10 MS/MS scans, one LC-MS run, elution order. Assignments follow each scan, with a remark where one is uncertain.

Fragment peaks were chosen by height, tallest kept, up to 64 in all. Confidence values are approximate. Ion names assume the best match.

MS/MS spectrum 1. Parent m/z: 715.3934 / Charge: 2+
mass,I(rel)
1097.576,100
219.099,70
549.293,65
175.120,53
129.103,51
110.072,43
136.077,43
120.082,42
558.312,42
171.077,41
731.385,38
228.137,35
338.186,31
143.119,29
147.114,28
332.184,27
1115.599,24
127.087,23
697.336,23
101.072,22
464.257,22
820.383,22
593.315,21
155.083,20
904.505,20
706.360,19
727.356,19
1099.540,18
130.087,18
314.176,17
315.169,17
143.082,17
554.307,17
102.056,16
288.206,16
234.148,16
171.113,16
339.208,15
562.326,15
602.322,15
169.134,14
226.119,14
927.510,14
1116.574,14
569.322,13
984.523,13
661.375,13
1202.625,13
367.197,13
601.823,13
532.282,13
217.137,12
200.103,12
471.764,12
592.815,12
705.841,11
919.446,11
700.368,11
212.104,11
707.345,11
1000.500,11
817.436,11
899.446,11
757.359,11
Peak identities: 147.114 = y1 +K | 234.148 = y2 +S | 562.326 = y5 +NTL | 661.375 = y6 +V | 904.505 = y8 +SK[+27.9949] | 1115.599 = y10 +PN | 558.312 = y10++ | 1202.625 = y11 +S | 601.823 = y11++ | 228.137 = b2 +IN | 315.169 = b3 +S | 129.103 = y1-H2O | 130.087 = y1-NH3 | 1097.576 = y10-H2O | 549.293 = y10-H2O++ | 592.815 = y11-H2O++ | 593.315 = y11-NH3++ | 602.322 = y11++ 13C
Candidate: INSPNSK[+27.9949]VNTLSK
Estimated probability: 0.85
Elemental formula: C60H104N18O22 | Error: +10.5 ppm | Protein match: Trifunctional enzyme subunit alpha, mitochondrial (HADHA, P40939) | Location: 54-66 | Species: Homo sapiens | Precursor neutral mass: 1428.772 Da

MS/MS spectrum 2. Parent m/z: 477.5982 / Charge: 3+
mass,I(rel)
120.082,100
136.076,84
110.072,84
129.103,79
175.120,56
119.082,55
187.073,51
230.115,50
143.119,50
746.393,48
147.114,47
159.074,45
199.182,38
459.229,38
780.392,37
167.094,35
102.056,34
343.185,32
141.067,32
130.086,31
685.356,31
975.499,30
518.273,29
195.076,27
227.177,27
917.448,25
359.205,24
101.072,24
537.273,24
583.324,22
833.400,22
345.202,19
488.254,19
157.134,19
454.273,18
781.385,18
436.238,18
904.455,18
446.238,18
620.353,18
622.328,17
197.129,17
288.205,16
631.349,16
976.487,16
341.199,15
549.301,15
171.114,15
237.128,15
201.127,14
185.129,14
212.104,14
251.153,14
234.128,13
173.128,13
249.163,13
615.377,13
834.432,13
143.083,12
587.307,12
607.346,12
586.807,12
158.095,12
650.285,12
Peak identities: 147.114 = y1 +K | 341.199 = y2 +H[+57.0215] | 454.273 = y3 +L | 583.324 = y4 +E | 746.393 = y5 +Y | 833.400 = y6 +S | 904.455 = y7 +A | 975.499 = y8 +A | 488.254 = y8++ | 230.115 = b2 +TQ | 129.103 = y1-H2O | 130.086 = y1-NH3 | 212.104 = b2-H2O | 101.072 = imm(Q) | 102.056 = imm(E) | 110.072 = imm(H) | 136.076 = imm(Y)
Candidate: TQILAASYELH[+57.0215]K
Estimated probability: 0.90
Elemental formula: C64H103N17O20 | Error: +11.3 ppm | Protein match: Spectrin beta chain, non-erythrocytic 1 (SPTBN1, Q01082) | Location: 1798-1809 | Species: Homo sapiens | Precursor neutral mass: 1429.773 Da

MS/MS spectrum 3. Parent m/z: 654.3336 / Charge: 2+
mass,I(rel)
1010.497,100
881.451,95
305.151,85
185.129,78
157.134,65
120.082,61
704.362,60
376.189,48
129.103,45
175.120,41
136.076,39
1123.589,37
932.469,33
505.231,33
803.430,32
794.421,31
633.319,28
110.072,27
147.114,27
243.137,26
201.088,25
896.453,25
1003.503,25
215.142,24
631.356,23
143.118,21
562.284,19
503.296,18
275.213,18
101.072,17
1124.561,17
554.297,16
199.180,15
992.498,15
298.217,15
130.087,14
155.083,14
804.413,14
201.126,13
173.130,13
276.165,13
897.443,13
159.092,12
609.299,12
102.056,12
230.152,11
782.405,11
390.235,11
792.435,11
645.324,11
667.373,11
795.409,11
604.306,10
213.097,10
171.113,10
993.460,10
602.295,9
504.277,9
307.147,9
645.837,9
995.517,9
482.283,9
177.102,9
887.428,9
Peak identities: 147.114 = y1 +K | 275.213 = y2 +K | 390.235 = y3 +D | 562.284 = y5 +GD | 633.319 = y6 +A | 704.362 = y7 +A | 803.430 = y8 +V | 932.469 = y9 +E | 1003.503 = y10 +A | 305.151 = b2 +[+27.9949]-YL | 376.189 = b3 +A | 505.231 = b4 +E | 604.306 = b5 +V | 129.103 = y1-H2O | 130.087 = y1-NH3 | 645.324 = prec-H2O++ | 102.056 = imm(E) | 136.076 = imm(Y)
Candidate: [+27.9949]-YLAEVAAGDDKK
Estimated probability: 0.85
Elemental formula: C57H90N14O21 | Error: +9.3 ppm | Protein match: 14-3-3 protein zeta/delta (YWHAZ, P63104) | Location: 128-139 | Species: Homo sapiens | Precursor neutral mass: 1306.653 Da

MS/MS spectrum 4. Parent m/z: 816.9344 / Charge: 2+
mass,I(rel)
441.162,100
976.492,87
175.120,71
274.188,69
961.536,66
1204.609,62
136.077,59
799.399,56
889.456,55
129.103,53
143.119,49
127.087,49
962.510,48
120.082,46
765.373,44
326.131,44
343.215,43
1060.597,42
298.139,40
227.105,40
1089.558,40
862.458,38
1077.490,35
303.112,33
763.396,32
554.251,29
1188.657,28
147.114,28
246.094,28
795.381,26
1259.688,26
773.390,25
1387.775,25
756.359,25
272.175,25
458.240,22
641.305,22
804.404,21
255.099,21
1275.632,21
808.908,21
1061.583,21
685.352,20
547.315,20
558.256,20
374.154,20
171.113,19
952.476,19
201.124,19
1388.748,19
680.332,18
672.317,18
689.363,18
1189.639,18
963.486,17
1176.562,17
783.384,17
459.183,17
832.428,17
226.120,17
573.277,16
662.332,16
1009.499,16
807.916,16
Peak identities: 175.120 = y1 +R | 547.315 = y5 | 763.396 = y7 +TD | 862.458 = y8 +V | 961.536 = y9 +V | 1060.597 = y10 +V | 1188.657 = y11 +Q | 1259.688 = y12 +A | 1387.775 = y14 +GA | 246.094 = b2 +[+43.0058]-AM | 303.112 = b3 +G | 374.154 = b4 +A | 672.317 = b7 +AQV | 807.916 = prec-H2O++
Candidate: [+43.0058]-AMGAAQVVVTDLSATR
Estimated probability: 0.75
Precursor neutral mass: 1631.854 Da

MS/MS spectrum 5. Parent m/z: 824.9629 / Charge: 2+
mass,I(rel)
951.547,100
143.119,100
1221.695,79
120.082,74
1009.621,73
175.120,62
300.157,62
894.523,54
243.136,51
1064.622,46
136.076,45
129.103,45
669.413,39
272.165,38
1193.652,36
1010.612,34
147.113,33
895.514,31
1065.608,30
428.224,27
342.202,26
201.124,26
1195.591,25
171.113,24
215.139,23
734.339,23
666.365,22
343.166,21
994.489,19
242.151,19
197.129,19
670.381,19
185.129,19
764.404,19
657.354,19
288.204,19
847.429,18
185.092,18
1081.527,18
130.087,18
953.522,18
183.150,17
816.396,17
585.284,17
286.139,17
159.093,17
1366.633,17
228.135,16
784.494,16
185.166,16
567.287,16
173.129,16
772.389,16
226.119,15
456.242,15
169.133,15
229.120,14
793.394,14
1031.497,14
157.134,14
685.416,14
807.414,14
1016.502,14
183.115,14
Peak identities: 175.120 = y1 +R | 288.204 = y2 +L | 669.413 = y6 | 894.523 = y8 +PQ | 951.547 = y9 +G | 1064.622 = y10 +L | 1193.652 = y11 +E | 286.139 = b3 +N[+0.9840]GL | 343.166 = b4 +G | 456.242 = b5 +L | 585.284 = b6 +E | 567.287 = b6-H2O | 228.135 = GLG internal | 300.157 = GLE internal
Candidate: N[+0.9840]GLGLELGPQPQGVLR
Estimated probability: 0.98
Elemental formula: C72H121N21O23 | Error: +10.2 ppm | Protein match: N-acyl-aromatic-L-amino acid amidohydrolase (carboxylate-forming) (ACY3, Q96HD9) | Location: 173-188 | Species: Homo sapiens | Precursor neutral mass: 1647.911 Da

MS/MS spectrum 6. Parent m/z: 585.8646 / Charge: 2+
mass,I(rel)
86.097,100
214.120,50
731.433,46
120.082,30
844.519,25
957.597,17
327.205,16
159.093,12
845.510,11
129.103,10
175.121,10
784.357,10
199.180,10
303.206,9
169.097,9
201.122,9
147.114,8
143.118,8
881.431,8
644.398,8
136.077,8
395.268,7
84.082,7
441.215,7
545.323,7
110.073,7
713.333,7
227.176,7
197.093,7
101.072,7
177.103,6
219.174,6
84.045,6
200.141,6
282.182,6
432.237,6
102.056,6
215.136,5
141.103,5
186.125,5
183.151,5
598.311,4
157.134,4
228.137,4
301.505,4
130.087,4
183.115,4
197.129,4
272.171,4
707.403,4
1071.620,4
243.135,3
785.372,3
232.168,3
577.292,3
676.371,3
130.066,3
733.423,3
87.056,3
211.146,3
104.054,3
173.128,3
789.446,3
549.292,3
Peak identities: -
Candidate: no peptide assigned
Precursor neutral mass: 1169.715 Da

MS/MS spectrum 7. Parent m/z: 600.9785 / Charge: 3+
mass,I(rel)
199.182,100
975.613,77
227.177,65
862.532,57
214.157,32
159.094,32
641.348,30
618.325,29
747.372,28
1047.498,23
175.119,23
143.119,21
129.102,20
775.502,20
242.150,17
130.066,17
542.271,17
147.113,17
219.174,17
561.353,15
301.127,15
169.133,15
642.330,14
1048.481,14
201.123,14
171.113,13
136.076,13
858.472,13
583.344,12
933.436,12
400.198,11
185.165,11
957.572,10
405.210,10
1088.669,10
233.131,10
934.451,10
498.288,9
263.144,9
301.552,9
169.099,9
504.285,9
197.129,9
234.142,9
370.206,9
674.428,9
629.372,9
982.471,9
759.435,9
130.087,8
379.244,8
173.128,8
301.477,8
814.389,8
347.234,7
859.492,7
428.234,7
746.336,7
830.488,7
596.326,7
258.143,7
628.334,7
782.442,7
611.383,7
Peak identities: 175.119 = y1 +R | 405.210 = y3 +TE | 504.285 = y4 +V | 618.325 = y5 +N | 747.372 = y6 +E | 933.436 = y7 +W | 1047.498 = y8 +N | 242.150 = b2 +[+57.0215]-AI | 428.234 = b3 +W | 542.271 = b4 +N | 641.348 = b5 +V | 214.157 = a2 | 400.198 = WNV internal | 159.094 = imm(W)
Candidate: [+57.0215]-AIWNVINWENVTER
Estimated probability: 0.70
Precursor neutral mass: 1799.914 Da

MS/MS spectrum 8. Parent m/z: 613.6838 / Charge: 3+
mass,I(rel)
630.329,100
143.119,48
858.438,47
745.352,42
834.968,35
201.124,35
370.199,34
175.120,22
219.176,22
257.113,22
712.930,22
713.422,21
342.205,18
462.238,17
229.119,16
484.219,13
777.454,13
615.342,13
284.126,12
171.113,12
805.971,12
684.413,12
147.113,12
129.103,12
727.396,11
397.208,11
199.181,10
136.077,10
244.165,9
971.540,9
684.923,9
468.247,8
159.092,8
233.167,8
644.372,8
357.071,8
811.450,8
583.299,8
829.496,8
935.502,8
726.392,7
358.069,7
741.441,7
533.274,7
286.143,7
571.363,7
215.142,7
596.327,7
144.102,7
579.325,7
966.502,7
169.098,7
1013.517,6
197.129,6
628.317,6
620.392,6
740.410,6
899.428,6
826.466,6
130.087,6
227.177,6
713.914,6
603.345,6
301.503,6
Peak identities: 175.120 = y1 +R | 603.345 = y5 | 571.363 = y10++ | 684.413 = y12++ +PE | 712.930 = y13++ +G | 777.454 = y14++ +E | 834.968 = y15++ +D | 171.113 = b2 +GI | 286.143 = b3 +D | 143.119 = a2 | 284.126 = EGP internal | 342.205 = DII internal | 397.208 = PEGL internal
Candidate: GIDEGPEGLK[+14.0157]LISDIIR
Estimated probability: 0.30
Precursor neutral mass: 1838.030 Da

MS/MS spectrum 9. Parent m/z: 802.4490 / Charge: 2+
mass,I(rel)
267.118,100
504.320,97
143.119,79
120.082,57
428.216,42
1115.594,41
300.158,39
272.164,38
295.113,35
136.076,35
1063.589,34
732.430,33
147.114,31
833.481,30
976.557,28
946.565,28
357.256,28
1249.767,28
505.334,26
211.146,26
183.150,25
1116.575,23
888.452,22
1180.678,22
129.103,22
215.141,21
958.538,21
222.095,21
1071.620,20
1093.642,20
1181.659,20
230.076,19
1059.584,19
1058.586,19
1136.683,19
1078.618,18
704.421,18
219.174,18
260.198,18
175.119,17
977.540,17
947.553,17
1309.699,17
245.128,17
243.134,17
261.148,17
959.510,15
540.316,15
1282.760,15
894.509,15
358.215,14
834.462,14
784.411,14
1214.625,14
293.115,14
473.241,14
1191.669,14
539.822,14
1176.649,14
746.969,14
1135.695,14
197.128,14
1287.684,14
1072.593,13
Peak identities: 147.114 = y1 +K | 260.198 = y2 +I | 732.430 = y6 | 976.557 = y8 +PF | 1063.589 = y9 +S | 300.158 = b2 +[+57.0215]-LE | 428.216 = b3 +Q | 1116.575 = b9 | 129.103 = y1-H2O | 958.538 = y8-H2O | 143.119 = a1 | 272.164 = a2 | 473.241 = PFDL internal | 120.082 = imm(F)
Candidate: [+57.0215]-LEQISPFPFDLIK
Estimated probability: 0.65
Lower-ranked matches: LE[+57.0215]QISPFPFDLIK, 0.05
Positional isomers that this scan does not fully resolve.
Precursor neutral mass: 1602.883 Da

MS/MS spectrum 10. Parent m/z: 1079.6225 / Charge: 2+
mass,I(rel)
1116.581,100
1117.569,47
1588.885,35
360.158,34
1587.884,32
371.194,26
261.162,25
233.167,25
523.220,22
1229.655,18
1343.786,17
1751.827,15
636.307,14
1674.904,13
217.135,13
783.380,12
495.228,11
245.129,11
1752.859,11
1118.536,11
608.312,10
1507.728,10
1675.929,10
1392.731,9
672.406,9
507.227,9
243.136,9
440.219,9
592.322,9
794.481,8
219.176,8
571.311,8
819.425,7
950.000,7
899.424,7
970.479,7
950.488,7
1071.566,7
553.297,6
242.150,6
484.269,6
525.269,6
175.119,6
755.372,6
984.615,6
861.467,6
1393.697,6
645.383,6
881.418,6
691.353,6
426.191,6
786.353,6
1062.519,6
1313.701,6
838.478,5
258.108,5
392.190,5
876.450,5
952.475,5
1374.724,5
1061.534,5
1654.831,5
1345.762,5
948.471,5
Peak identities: 645.383 = y5 | 1343.786 = y11 | 672.406 = y11++ | 1587.884 = y13 +PF | 243.136 = b2 +IE | 371.194 = b3 +Q | 484.269 = b4 +L | 571.311 = b5 +S | 553.297 = b5-H2O | 1588.885 = y13 13C
Candidate: IEQLSPFPFDLLLK[+14.0157]EVQK
Estimated probability: 0.25
Lower-ranked matches: IEQLSPFPFDLLLKE[+14.0157]VQK, 0.10
Positional isomers that this scan does not fully resolve.
Precursor neutral mass: 2157.230 Da

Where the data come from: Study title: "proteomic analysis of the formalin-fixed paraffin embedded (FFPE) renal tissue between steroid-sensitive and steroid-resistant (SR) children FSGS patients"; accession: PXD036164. Material from Homo sapiens was analysed. Sample details: material: kidney biopsy, formalin-fixed paraffin-embedded; clinical group: focal segmental glomerulosclerosis (children). The proteins were cleaved with trypsin. MS instrument: Q Exactive HF | fragmentation: HCD.